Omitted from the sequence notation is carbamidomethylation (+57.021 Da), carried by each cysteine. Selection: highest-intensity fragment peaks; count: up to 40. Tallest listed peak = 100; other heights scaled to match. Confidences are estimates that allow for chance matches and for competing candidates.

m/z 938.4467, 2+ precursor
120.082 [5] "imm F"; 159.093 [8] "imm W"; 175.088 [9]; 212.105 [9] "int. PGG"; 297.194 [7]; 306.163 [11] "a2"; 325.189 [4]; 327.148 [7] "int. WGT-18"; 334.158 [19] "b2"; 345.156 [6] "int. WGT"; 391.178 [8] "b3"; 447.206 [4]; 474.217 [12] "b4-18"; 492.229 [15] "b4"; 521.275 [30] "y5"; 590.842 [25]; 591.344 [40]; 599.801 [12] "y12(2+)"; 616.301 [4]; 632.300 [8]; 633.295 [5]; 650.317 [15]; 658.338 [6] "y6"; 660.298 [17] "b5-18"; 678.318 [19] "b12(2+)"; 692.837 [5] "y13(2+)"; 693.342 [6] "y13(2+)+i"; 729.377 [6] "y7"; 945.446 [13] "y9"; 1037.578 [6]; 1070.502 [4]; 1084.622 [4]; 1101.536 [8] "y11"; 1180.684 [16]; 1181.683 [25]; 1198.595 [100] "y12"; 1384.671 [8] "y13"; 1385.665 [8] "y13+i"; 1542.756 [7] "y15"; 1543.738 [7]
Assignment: FWGTWPGVSEAHPGGYK (0.99)
PTMs: none | Molecular formula: C90H118N22O23 | Bond coverage: 9 of 16 | Source protein: Fibroleukin (FGL2, Q14314) | Species: Homo sapiens

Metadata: The origin of the sample is Homo sapiens. Fragmentation mode: HCD.